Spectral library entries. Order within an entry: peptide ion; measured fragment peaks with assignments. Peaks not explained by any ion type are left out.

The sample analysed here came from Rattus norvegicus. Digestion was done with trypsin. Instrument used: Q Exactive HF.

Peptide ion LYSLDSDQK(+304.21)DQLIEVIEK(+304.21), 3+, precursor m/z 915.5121
136.076   33 imm Y
173.128   8 internal-SL-CO
201.123   11 internal-SL
243.134   7 internal-IE
244.093   6 internal-DQ
249.160   35 a2
251.101   6 internal-YS
277.155   22 b2
305.214   13 tag ion
316.150   9 internal-SLD
346.176   19 b3-H2O
357.177   6 internal-DQL
364.187   20 b3
451.320   58 y1
479.213   6 internal-YSLD
562.352   10 y2-H2O
580.362   100 y2
676.395   15 internal-DQK(+304.21)
693.447   90 y3
792.515   52 y4
903.548   14 y5-H2O
921.558   70 y5
1034.642   38 y6
1147.726   12 y7
1469.746   14 b10
1579.790   13 b11-H2O
1597.804   24 b11
1692.873   9 b12-H2O
1710.886   18 b12
1823.113   7 y10
Probability correct: 0.99

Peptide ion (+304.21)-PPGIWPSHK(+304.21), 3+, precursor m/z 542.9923
110.071   36 imm H
159.092   97 imm W
225.098   5 internal-SH
305.214   24 tag ion
374.272   2 a1
402.267   3 b1
451.320   54 y1
528.346   3 a3
556.341   77 b3
588.378   65 y2
641.430   48 a4
657.400   7 y3-H2O
669.425   100 b4
675.410   44 y3
754.453   8 y4-H2O
772.463   76 y4
827.511   14 a5
855.506   28 b5
941.515   6 y5-NH3
958.542   11 y5
1225.700   5 y8
Probability correct: 0.99

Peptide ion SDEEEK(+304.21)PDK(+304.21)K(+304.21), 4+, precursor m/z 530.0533
175.071   6 a2
185.056   2 b2-H2O
203.066   14 b2
213.087   3 internal-PD
217.082   2 internal-DE-CO
231.098   2 internal-EE-CO
241.082   9 internal-EE-H2O
245.077   4 internal-DE
259.093   6 internal-EE
305.215   22 tag ion
314.098   3 b3-H2O
332.109   7 b3
374.120   2 internal-DEE
443.141   2 b4-H2O
451.320   9 y1
461.152   3 b4
562.352   11 internal-EK(+304.21)
645.391   2 internal-K(+304.21)PD
673.383   3 internal-EEK(+304.21)-H2O
691.395   6 internal-EEK(+304.21)
883.622   9 y2
998.650   9 y3
1095.702   100 y4
1528.005   12 y5
1657.045   5 y6
1786.088   4 y7
Probability correct: 0.99

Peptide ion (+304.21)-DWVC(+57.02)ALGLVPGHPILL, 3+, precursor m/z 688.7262
110.071   35 imm H
143.118   3 internal-LG-CO
157.133   3 internal-AL-CO
159.092   3 imm W
171.113   4 internal-LG
183.149   11 internal-PI-CO
185.128   3 internal-AL
204.080   5 internal-C(+57.02)A-CO
211.144   13 internal-PI
232.075   6 internal-C(+57.02)A
235.119   4 internal-HP
242.150   4 internal-ALG
245.186   6 y2
284.197   4 internal-LGL
292.140   36 internal-PGH
324.228   9 internal-PIL
345.159   3 internal-C(+57.02)AL
389.193   7 internal-PGHP
391.209   7 internal-VPGH
420.241   23 b1
455.323   18 y4
502.278   20 internal-PGHPI
578.325   8 a2
592.381   5 y5
606.321   71 b2
615.361   21 internal-PGHPIL
677.394   22 a3
705.389   100 b3
746.456   69 y7
837.424   6 a4
845.524   16 y8
865.419   55 b4
908.461   9 a5
936.456   80 b5
1015.629   19 y10
1049.540   11 b6
1106.562   42 b7
1128.712   4 y11
Probability correct: 0.99